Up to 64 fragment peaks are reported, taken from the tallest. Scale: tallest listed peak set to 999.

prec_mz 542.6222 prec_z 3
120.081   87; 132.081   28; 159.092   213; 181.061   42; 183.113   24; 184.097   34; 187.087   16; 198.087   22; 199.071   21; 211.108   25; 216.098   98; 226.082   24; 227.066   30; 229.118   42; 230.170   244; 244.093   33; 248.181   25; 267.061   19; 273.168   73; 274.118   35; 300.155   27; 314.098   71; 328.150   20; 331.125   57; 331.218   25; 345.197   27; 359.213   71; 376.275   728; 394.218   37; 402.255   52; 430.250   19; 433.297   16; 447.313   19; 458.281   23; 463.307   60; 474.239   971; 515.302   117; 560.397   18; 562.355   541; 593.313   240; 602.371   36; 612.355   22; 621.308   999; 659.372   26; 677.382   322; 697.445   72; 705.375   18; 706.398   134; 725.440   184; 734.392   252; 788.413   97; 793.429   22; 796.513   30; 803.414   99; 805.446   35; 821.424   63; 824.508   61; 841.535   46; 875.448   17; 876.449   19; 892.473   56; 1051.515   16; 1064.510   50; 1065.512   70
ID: (+229.16)-EDFISQDWK(+229.16) (confidence 0.99)
Modified residues: a TMT 6/10/11-plex tag on the N-terminus and a TMT 6/10/11-plex tag on K9; Formula: C69[13C]8H114N14[15N]2O22; Monoisotopic mass: 1624.8503 Da; Mass error: -3.4 ppm; Intensity explained: 80%; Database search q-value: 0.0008; Source protein: Titin (sls, Q9I7U4); Residues: 7559-7567; Protein's organism: Drosophila melanogaster; Stretches of unproven order: none
Annotated peaks: 120.08 -> immonium F, 159.09 -> immonium W, 198.09 -> int(SQ-H2O), 216.10 -> int(SQ), 230.17 -> intact tag, 244.09 -> int(QD), 273.17 -> y2-NH3^2+, 331.13 -> int(SQD), 331.22 -> a1, 359.21 -> b1, 376.28 -> y1, 394.22 -> y4-H2O^2+, 474.24 -> b2, 562.36 -> y2, 593.31 -> a3, 621.31 -> b3, 659.37 -> y3-H2O, 677.38 -> y3, 706.40 -> a4, 734.39 -> b4, 788.41 -> y4-NH3, 793.43 -> a5, 803.41 -> b5-H2O, 805.45 -> y4, 821.42 -> b5, 875.45 -> y5-NH3, 876.45 -> y5-NH3 iso1, 892.47 -> y5, 1064.51 -> b7

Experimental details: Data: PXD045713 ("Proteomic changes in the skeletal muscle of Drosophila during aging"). The sample was taken from Drosophila melanogaster. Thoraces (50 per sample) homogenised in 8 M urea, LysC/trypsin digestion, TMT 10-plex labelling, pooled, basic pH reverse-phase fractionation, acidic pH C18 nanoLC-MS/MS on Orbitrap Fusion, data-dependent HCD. Recorded for this sample: run type: fraction series; strain: w1118; material: thorax (skeletal muscle), male; mixed conditions: age 1 week and 8 weeks; fraction: 13. Digestion of the proteins employed trypsin. The fragmentation method was HCD, and the measurements were made on Orbitrap Fusion.